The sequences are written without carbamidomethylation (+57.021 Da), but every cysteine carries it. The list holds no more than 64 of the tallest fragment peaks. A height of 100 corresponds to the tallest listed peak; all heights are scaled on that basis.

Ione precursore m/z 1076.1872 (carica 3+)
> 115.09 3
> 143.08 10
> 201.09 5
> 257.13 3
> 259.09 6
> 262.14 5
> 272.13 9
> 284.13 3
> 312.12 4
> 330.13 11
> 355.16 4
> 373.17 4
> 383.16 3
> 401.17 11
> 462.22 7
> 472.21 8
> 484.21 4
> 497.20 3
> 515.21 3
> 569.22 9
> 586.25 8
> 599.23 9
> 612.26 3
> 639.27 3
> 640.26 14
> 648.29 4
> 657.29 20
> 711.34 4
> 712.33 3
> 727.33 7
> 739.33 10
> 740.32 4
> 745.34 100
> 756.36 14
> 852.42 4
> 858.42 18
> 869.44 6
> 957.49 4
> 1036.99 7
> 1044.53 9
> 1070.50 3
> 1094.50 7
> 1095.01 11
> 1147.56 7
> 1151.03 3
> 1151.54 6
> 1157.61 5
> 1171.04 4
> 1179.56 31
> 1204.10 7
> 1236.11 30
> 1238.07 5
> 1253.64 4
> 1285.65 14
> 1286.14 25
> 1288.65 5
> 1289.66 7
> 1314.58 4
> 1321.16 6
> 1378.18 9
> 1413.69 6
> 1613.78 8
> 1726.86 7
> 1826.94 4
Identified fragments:
m/z 262.14: y2
m/z 462.22: y4
m/z 648.29: y6
m/z 745.34: y7
m/z 373.17: y7^2
m/z 858.42: y8
m/z 957.49: y9
m/z 1044.53: y10
m/z 1157.61: y11
m/z 1288.65: y12
m/z 1036.99: y19^2
m/z 1094.50: y20^2
m/z 1179.56: y22^2
m/z 1236.11: y23^2
m/z 1321.16: y25^2
m/z 1378.18: y26^2
m/z 1413.69: y27^2
m/z 143.08: b2
m/z 272.13: b3
m/z 401.17: b4
m/z 472.21: b5
m/z 586.25: b6
m/z 657.29: b7
m/z 756.36: b8
m/z 869.44: b9
m/z 727.33: y7-H2O
m/z 1147.56: y22-CH4SO^2
m/z 1171.04: y22-NH3^2
m/z 1204.10: y23-CH4SO^2
m/z 383.16: b4-H2O
m/z 569.22: b6-NH3
m/z 639.27: b7-H2O
m/z 640.26: b7-NH3
m/z 739.33: b8-NH3
m/z 852.42: b9-NH3
m/z 115.09: a2
m/z 1613.78: prec^2
m/z 201.09: AE internal
m/z 257.13: ANA internal
m/z 259.09: EE internal
m/z 284.13: PGE internal
m/z 312.12: AEE-H2O internal
m/z 330.13: AEE internal
m/z 355.16: PGEA internal
m/z 484.21: PGEAE internal
m/z 515.21: HM(+15.99)VM internal
m/z 599.23: PGEAED internal
m/z 1095.01: y20^2 isotope
m/z 1289.66: y12 isotope
Top hit: AAEEANAVLGLDTQGDHM(+15.99)VMLSVIPGEAEDK
Estimated confidence: good
Modified residues: oxidation on M18 | Matched intensity: 84% | Source protein: Thioredoxin domain-containing protein 15 (TXNDC15, Q96J42) | Residues: 74-104 | Measured neutral mass: 3225.540 Da

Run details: The biological source of the sample is Homo sapiens. Digestion of the proteins employed trypsin. Fragmentation was carried out by HCD.